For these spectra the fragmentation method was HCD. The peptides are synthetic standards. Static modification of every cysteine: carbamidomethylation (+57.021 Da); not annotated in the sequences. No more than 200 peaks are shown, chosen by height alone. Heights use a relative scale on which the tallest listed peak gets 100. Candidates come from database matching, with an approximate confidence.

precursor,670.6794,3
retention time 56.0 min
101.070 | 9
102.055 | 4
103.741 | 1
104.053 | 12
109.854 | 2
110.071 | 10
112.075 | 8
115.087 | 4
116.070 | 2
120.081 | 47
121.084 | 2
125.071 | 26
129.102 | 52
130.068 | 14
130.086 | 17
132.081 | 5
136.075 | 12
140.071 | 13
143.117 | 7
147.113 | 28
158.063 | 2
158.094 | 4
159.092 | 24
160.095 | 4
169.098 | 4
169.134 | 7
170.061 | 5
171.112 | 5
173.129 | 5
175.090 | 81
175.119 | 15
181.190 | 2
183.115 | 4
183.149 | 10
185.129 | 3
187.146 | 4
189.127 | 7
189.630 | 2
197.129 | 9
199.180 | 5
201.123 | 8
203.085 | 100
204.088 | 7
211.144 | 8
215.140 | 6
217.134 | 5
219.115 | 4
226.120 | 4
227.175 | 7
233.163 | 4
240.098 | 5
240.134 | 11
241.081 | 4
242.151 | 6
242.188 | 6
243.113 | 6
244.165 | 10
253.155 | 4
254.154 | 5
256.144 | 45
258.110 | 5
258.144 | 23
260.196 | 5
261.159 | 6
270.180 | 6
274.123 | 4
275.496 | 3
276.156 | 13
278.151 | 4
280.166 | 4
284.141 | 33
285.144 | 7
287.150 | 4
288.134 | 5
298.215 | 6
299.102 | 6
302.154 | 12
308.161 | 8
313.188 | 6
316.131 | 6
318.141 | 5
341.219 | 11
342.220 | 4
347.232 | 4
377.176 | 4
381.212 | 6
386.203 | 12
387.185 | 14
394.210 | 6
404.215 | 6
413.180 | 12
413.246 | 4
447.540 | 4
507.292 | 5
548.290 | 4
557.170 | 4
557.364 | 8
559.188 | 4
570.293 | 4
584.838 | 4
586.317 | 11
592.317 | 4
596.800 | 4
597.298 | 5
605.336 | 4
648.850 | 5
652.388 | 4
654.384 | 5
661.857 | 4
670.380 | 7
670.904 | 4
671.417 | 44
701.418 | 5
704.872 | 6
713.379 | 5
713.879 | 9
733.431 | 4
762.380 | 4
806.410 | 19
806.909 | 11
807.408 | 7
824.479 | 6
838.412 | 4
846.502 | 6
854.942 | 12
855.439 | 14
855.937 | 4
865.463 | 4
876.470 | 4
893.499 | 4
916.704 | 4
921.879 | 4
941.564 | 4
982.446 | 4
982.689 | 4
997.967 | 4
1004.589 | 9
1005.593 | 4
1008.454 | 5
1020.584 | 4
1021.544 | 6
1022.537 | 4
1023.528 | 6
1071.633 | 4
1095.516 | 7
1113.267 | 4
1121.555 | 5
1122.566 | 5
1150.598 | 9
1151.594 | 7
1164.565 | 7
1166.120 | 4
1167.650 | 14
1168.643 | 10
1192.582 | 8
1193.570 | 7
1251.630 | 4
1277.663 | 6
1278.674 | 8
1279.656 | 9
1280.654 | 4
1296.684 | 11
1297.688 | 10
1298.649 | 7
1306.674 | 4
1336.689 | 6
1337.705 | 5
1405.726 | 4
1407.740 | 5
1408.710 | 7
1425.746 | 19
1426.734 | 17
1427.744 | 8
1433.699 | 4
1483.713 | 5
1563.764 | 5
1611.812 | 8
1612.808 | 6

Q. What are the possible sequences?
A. MAVPWEEYFRLALQEK
Certainty: high

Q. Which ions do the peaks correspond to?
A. 203.085 is b2, 175.090 is a2, 129.102 is y1-H2O, 120.081 is F immonium, 284.141 is b3-H2O, 147.113 is y1, 159.092 is W immonium, 258.144 is y2-H2O, 1425.746 is y11, 806.410 is y12++, 130.086 is y1-NH3, 855.439 is y13++ isotope, 387.185 is y3-NH3, 130.068 is y2-NH3++, 1167.650 is y9, 276.156 is y2, 136.075 is Y immonium, 386.203 is y3-H2O, 302.154 is b3, 854.942 is y13++, 104.053 is M immonium, 413.180 is int(PWE), 1296.684 is y10, 806.909 is y12++ isotope, 1168.643 is y9 isotope, 1297.688 is y10 isotope, 1279.656 is y10-NH3, 1004.589 is y8, 101.070 is Q immonium, 197.129 is int(VP), 1278.674 is y10-H2O, 1611.812 is y12, 204.088 is b2 isotope, 1408.710 is y11-NH3, 807.408 is y12++ 2nd isotope, 169.134 is int(VP-CO), 285.144 is b3-H2O isotope, 143.117 is int(AV-CO), 404.215 is y3, 242.151 is int(LQ), 1612.808 is y12 isotope, 316.131 is int(WE), 313.188 is int(ALQ), 298.215 is int(LAL), 648.850 is y10++, 240.098 is int(QE-H2O), 171.112 is int(AV), 258.110 is int(QE), 713.379 is y11++, 1407.740 is y11-H2O, 701.418 is y6, 288.134 is int(WE-CO), 570.293 is y13+++, 1005.593 is y8 isotope, 160.095 is W immonium isotope, 855.937 is y13++ 2nd isotope, 102.055 is E immonium, 1280.654 is y10-NH3 isotope, 185.129 is int(LA), 121.084 is F immonium isotope